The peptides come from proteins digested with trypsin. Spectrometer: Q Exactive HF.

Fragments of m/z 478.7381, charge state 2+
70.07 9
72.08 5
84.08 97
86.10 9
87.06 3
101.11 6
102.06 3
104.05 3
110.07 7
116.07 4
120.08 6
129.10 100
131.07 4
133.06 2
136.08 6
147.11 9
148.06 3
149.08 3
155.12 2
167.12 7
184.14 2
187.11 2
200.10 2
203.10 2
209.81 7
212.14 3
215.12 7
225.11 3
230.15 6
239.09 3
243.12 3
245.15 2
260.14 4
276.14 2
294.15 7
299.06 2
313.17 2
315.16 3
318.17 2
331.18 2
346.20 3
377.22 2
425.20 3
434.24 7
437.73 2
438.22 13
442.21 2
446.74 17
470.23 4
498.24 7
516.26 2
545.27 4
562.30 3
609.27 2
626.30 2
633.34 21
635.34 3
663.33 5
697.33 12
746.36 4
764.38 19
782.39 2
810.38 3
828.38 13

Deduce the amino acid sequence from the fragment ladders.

Precursor: m/z 478.7381; charge: 2+; neutral mass: 955.462 Da.

y series, reading in from the C-terminus, initial value water plus a proton (19.018):
y1 147.11: +128.09 = K
y2 294.15: +147.04 = M(+15.99)
y4 498.24: +204.09 = perhaps F + G (order unknown)
y5 626.30: +128.06 = Q
y6 697.33: +71.03 = A
y7 828.38: +131.05 = M
Going from the last y ion to the whole peptide (MH+): 128.09 = K

Take a proton (1.007) as the start and read the b series from the N-terminus:
b2 260.14: +259.13 = perhaps K + M (order unknown)
b3 331.18: +71.04 = A
b5 516.26: +185.08 = perhaps A + N, or G + Q (order unknown)
b6 663.33: +147.07 = F
Spacing between the final b ion and MH+ minus water: 275.13 = perhaps F + Q, or K + M(+15.99) (order unknown)

b 516.26 plus y 498.24 differs from the neutral mass plus two protons by 57.02 = G

The peptide matched here is KMAQGFM(+15.99)K; its mass is calculated as 955.462 Da.

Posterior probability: 0.99
Labelled peaks: 84.08 K-NH3 immonium, 101.11 a1+, 104.05 M immonium, 120.08 F immonium, 129.10 y1-H2O+, 147.11 y1+, 230.15 y2-CH4SO+, 243.12 b2-NH3+, 260.14 b2+, 276.14 y2-H2O+, 294.15 y2+, 313.17 b3-H2O+, 331.18 b3+, 377.22 y3-CH4SO+, 434.24 y4-CH4SO+, 442.21 b4-NH3+, 446.74 prec-CH4SO++, 470.23 prec-NH3++, 498.24 y4+, 516.26 b5+, 562.30 y5-CH4SO+, 609.27 y5-NH3+, 626.30 y5+, 633.34 y6-CH4SO+, 635.34 a6+, 663.33 b6+, 697.33 y6+, 746.36 b7-CH4SO+, 764.38 y7-CH4SO+, 828.38 y7+